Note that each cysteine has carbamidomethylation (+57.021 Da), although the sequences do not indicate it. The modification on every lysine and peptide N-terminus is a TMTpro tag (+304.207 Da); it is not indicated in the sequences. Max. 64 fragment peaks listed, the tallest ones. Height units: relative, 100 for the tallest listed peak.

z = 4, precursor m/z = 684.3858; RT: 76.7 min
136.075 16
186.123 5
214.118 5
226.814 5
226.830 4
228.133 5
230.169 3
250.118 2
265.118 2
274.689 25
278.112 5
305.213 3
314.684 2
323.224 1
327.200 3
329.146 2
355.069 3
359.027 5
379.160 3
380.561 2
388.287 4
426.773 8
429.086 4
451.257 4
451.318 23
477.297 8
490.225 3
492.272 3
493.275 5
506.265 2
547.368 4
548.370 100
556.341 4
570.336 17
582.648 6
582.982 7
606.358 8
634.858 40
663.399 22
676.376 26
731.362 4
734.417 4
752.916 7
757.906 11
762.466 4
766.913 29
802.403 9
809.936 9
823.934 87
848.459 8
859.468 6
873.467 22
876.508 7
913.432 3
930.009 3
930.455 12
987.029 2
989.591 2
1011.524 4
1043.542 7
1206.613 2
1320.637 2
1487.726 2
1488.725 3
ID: KDTWETYNVLNVDPK
Estimated confidence: 99%
Next best: none found
From protein: Poxvirus G6 (Bd3605, Q6MHE4)
Protein positions: 131-145
Measured neutral mass: 2733.514 Da
Order not shown by the fragments: K1-D2, T6-Y7
Peaks accounted for: 136.08: Y immonium | 186.12: internal NV-28 | 214.12: internal NV | 228.13: internal LN | 250.12: internal YN-28 | 265.12: internal TY | 274.69: y(2)^2+ | 278.11: internal YN | 305.21: intact tag | 327.20: internal NVL | 329.15: internal NVD | 379.16: internal TYN | 426.77: b(2)^2+ | 451.32: y(1) | 477.30: b(3)^2+ | 548.37: y(2) | 570.34: b(4)^2+ | 634.86: b(5)^2+ | 663.40: y(3) | 676.38: b(6)-18^2+ | 757.91: b(7)-18^2+ | 762.47: y(4) | 766.91: b(7)^2+ | 823.93: b(8)^2+ | 873.47: b(9)^2+ | 876.51: y(5) | 930.01: b(10)^2+ | 987.03: b(11)^2+ | 989.59: y(6)
Likely interfering peptide: MGLQNYLQAQIREEG [z=3] - 490.23: y(4) | 493.28: b(2) | 606.36: b(3) | 731.36: y(6) | 734.42: b(4) | 802.40: y(7) | 848.46: b(5) | 930.46: y(8) | 1011.52: b(6) | 1043.54: y(9) | 1206.61: y(10)

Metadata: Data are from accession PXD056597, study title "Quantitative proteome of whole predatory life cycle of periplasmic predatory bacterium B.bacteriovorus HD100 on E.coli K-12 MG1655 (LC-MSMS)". In terms of species, the sample is from Bdellovibrio bacteriovorus HD100. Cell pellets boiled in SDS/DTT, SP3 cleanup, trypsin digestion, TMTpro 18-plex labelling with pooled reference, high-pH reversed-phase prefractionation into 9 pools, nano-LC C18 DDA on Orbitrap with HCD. Conditions of this sample: strain: HD100 and K-12 MG1655; material: cell pellet; genotype: wild type; medium: Ca/HEPES buffer. Protease: trypsin. Acquisition instrument: Orbitrap Fusion Lumos.